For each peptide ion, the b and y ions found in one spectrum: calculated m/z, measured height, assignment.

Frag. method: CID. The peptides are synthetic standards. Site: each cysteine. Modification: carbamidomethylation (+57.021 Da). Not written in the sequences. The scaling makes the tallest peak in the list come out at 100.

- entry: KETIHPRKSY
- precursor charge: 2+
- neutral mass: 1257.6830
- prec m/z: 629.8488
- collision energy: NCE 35
| Peak m/z | Abundance | annotation |
| :--- | :--- | :--- |
| 182.081 | 1.4 | y(1) |
| 258.145 | 9.6 | b(2) |
| 269.113 | 5.8 | y(2) |
| 353.698 | 0.3 | b(6)^2+ |
| 359.193 | 4.5 | b(3) |
| 394.214 | 7.5 | y(6)^2+ |
| 397.208 | 5.8 | y(3) |
| 431.748 | 7.4 | b(7)^2+ |
| 472.277 | 9.4 | b(4) |
| 495.796 | 11.1 | b(8)^2+ |
| 501.280 | 28.6 | y(8)^2+ |
| 539.312 | 100.0 | b(9)^2+ |
| 553.309 | 13.1 | y(4) |
| 565.801 | 26.5 | y(9)^2+ |
| 609.336 | 34.4 | b(5) |
| 650.362 | 53.6 | y(5) |
| 787.421 | 31.8 | y(6) |
| 862.489 | 9.0 | b(7) |
| 900.505 | 6.5 | y(7) |
| 990.584 | 5.4 | b(8) |
| 1001.553 | 16.8 | y(8) |
| 1077.616 | 2.4 | b(9) |
| 1130.595 | 7.6 | y(9) |

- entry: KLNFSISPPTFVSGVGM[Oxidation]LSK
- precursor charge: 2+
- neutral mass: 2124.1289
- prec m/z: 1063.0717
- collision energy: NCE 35
| Peak m/z | Abundance | annotation |
| :--- | :--- | :--- |
| 347.229 | 1.8 | y(3) |
| 356.229 | 1.4 | b(3) |
| 494.264 | 3.3 | y(4) |
| 503.298 | 4.5 | b(4) |
| 543.303 | 1.9 | b(10)^2+ |
| 551.286 | 8.5 | y(5) |
| 571.300 | 2.2 | y(11)^2+ |
| 590.330 | 7.6 | b(5) |
| 650.354 | 3.3 | y(6) |
| 666.372 | 1.5 | b(12)^2+ |
| 668.352 | 6.4 | y(13)^2+ |
| 703.414 | 30.6 | b(6) |
| 707.376 | 7.2 | y(7) |
| 709.888 | 2.6 | b(13)^2+ |
| 738.398 | 5.1 | b(14)^2+ |
| 768.411 | 1.7 | y(15)^2+ |
| 790.446 | 48.1 | b(7) |
| 794.408 | 19.5 | y(8) |
| 816.443 | 2.7 | b(16)^2+ |
| 885.461 | 3.2 | y(17)^2+ |
| 887.499 | 3.6 | b(8) |
| 889.961 | 3.1 | b(17)^2+ |
| 893.476 | 10.2 | y(9) |
| 942.482 | 2.8 | y(18)^2+ |
| 946.503 | 3.1 | b(18)^2+ |
| 984.551 | 6.7 | b(9) |
| 990.019 | 8.2 | b(19)^2+ |
| 1040.544 | 10.8 | y(10) |
| 1085.599 | 4.9 | b(10) |
| 1141.592 | 3.4 | y(11) |
| 1232.667 | 6.4 | b(11) |
| 1238.645 | 9.4 | y(12) |
| 1331.736 | 15.3 | b(12) |
| 1335.698 | 100.0 | y(13) |
| 1418.768 | 6.2 | b(13) |
| 1422.730 | 54.9 | y(14) |
| 1475.789 | 2.7 | b(14) |
| 1535.814 | 8.6 | y(15) |
| 1574.858 | 7.3 | b(15) |
| 1622.846 | 9.4 | y(16) |
| 1631.879 | 1.5 | b(16) |
| 1769.914 | 3.1 | y(17) |
| 1778.915 | 1.2 | b(17) |
| 1883.957 | 1.1 | y(18) |
| 1891.999 | 0.9 | b(18) |
| 1979.031 | 0.3 | b(19) |
| 1997.041 | 0.2 | y(19) |

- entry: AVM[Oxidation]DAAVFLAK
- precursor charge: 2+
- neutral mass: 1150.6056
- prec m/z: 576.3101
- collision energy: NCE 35
| Peak m/z | Abundance | annotation |
| :--- | :--- | :--- |
| 171.113 | 1.6 | b(2) |
| 218.150 | 3.7 | y(2) |
| 318.148 | 5.8 | b(3) |
| 331.234 | 5.6 | y(3) |
| 360.226 | 1.4 | y(7)^2+ |
| 433.175 | 4.7 | b(4) |
| 478.302 | 20.4 | y(4) |
| 491.257 | 100.0 | y(9)^2+ |
| 504.212 | 13.1 | b(5) |
| 540.792 | 6.1 | y(10)^2+ |
| 648.408 | 22.3 | y(6) |
| 674.318 | 12.0 | b(7) |
| 719.445 | 8.8 | y(7) |
| 821.386 | 5.1 | b(8) |
| 834.472 | 28.2 | y(8) |
| 934.470 | 6.1 | b(9) |
| 981.507 | 31.8 | y(9) |
| 1005.507 | 6.4 | b(10) |

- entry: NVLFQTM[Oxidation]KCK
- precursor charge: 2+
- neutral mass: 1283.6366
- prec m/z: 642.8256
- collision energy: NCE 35
| Peak m/z | Abundance | annotation |
| :--- | :--- | :--- |
| 214.119 | 14.7 | b(2) |
| 307.143 | 12.4 | y(2) |
| 327.203 | 28.4 | b(3) |
| 342.164 | 0.7 | y(5)^2+ |
| 406.194 | 2.4 | y(6)^2+ |
| 435.238 | 5.4 | y(3) |
| 474.271 | 7.0 | b(4) |
| 479.728 | 12.6 | y(7)^2+ |
| 489.758 | 1.0 | b(8)^2+ |
| 536.270 | 100.0 | y(8)^2+ |
| 569.773 | 0.6 | b(9)^2+ |
| 582.274 | 9.4 | y(4) |
| 585.804 | 8.8 | y(9)^2+ |
| 602.330 | 27.4 | b(5) |
| 683.321 | 20.6 | y(5) |
| 703.377 | 3.3 | b(6) |
| 811.380 | 25.1 | y(6) |
| 850.413 | 3.2 | b(7) |
| 958.448 | 63.2 | y(7) |
| 978.508 | 4.3 | b(8) |
| 1071.533 | 39.6 | y(8) |
| 1138.538 | 7.6 | b(9) |

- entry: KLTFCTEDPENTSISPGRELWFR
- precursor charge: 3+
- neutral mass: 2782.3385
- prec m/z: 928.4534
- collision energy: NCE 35
| Peak m/z | Abundance | annotation |
| :--- | :--- | :--- |
| 311.179 | 0.1 | y(4)^2+ |
| 322.187 | 0.2 | y(2) |
| 325.670 | 0.1 | b(5)^2+ |
| 343.234 | 0.3 | b(3) |
| 375.700 | 0.1 | y(5)^2+ |
| 376.194 | 0.1 | b(6)^2+ |
| 482.262 | 0.1 | y(7)^2+ |
| 490.302 | 0.7 | b(4) |
| 498.229 | 0.1 | b(8)^2+ |
| 508.267 | 0.3 | y(3) |
| 530.788 | 0.6 | y(8)^2+ |
| 574.304 | 1.3 | y(9)^2+ |
| 611.276 | 0.1 | b(10)^2+ |
| 621.351 | 1.7 | y(4) |
| 630.846 | 0.2 | y(10)^2+ |
| 650.333 | 0.6 | b(5) |
| 668.298 | 0.2 | b(11)^2+ |
| 674.362 | 1.0 | y(11)^2+ |
| 718.822 | 0.2 | b(12)^2+ |
| 724.886 | 1.0 | y(12)^2+ |
| 750.393 | 0.4 | y(5) |
| 751.381 | 0.9 | b(6) |
| 762.338 | 0.7 | b(13)^2+ |
| 781.907 | 3.2 | y(13)^2+ |
| 818.880 | 1.2 | b(14)^2+ |
| 846.429 | 0.8 | y(14)^2+ |
| 862.396 | 1.4 | b(15)^2+ |
| 880.423 | 2.5 | b(7) |
| 894.955 | 100.0 | y(15)^2+ |
| 906.494 | 1.7 | y(6) |
| 910.922 | 1.4 | b(16)^2+ |
| 939.433 | 0.1 | b(17)^2+ |
| 952.469 | 4.7 | y(16)^2+ |
| 963.516 | 0.1 | y(7) |
| 995.450 | 15.4 | b(8) |
| 1016.990 | 4.5 | y(17)^2+ |
| 1017.483 | 4.5 | b(18)^2+ |
| 1060.569 | 0.5 | y(8) |
| 1067.514 | 9.4 | y(18)^2+ |
| 1082.005 | 1.0 | b(19)^2+ |
| 1092.503 | 0.1 | b(9) |
| 1138.547 | 2.0 | b(20)^2+ |
| 1147.529 | 10.3 | y(19)^2+ |
| 1147.601 | 10.3 | y(9) |
| 1221.063 | 10.9 | y(20)^2+ |
| 1221.546 | 10.9 | b(10) |
| 1231.586 | 0.5 | b(21)^2+ |
| 1260.685 | 0.2 | y(10) |
| 1271.587 | 17.3 | y(21)^2+ |
| 1305.121 | 0.9 | b(22)^2+ |
| 1328.129 | 7.0 | y(22)^2+ |
| 1335.589 | 0.1 | b(11) |
| 1347.717 | 0.1 | y(11) |
| 1436.636 | 0.1 | b(12) |
| 1448.765 | 0.1 | y(12) |
| 1523.668 | 0.3 | b(13) |
| 1562.807 | 0.1 | y(13) |
| 1636.752 | 0.1 | b(14) |
| 1691.850 | 0.1 | y(14) |
| 1723.784 | 0.1 | b(15) |
| 1788.903 | 0.1 | y(15) |
| 1820.837 | 0.1 | b(16) |
| 1877.859 | 0.1 | b(17) |
| 1903.930 | 0.1 | y(16) |

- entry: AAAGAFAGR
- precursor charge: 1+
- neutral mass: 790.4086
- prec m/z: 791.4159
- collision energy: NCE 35
| Peak m/z | Abundance | annotation |
| :--- | :--- | :--- |
| 232.140 | 3.5 | y(2) |
| 271.140 | 21.9 | b(4) |
| 303.178 | 16.4 | y(3) |
| 342.177 | 37.6 | b(5) |
| 450.246 | 19.8 | y(4) |
| 489.246 | 100.0 | b(6) |
| 521.283 | 18.7 | y(5) |
| 560.283 | 39.3 | b(7) |
| 578.305 | 32.3 | y(6) |
| 617.304 | 17.7 | b(8) |
| 649.342 | 38.6 | y(7) |
| 720.379 | 14.7 | y(8) |